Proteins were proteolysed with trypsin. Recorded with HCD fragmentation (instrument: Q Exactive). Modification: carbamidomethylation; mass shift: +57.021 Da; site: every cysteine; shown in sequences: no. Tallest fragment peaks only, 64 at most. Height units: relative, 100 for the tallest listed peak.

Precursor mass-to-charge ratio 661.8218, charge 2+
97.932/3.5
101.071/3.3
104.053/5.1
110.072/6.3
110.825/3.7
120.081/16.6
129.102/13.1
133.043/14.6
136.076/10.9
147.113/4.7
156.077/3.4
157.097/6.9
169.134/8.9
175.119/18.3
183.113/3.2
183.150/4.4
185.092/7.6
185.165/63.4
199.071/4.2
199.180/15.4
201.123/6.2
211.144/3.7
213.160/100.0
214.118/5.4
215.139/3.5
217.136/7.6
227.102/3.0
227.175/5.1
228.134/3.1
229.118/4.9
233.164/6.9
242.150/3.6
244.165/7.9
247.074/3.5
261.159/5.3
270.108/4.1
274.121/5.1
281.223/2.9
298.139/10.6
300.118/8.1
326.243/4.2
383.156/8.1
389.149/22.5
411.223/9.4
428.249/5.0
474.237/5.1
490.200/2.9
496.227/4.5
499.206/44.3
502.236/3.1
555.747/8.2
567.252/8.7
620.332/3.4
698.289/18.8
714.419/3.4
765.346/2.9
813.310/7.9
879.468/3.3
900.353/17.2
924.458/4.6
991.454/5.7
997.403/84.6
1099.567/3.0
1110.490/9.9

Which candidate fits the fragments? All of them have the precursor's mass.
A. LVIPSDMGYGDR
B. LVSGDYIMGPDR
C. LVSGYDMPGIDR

The peptide is LVIPSDMGYGDR (A). The counts of b and y ions that match are 10 for A, 4 for B and 4 for C.

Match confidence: 99%
Peaks accounted for: 213.16 b2; 997.40 y9; 185.17 a2; 499.21 y9^2; 698.29 y6; 175.12 y1; 900.35 y8; 136.08 imm. Y; 1110.49 y10; 567.25 y5; 555.75 y10^2; 300.12 int(PSD); 185.09 int(PS); 157.10 int(PS-CO); 104.05 imm. M; 183.15 int(IP-CO); 326.24 b3; 211.14 int(IP); 247.07 int(DM); 490.20 y9-H2O^2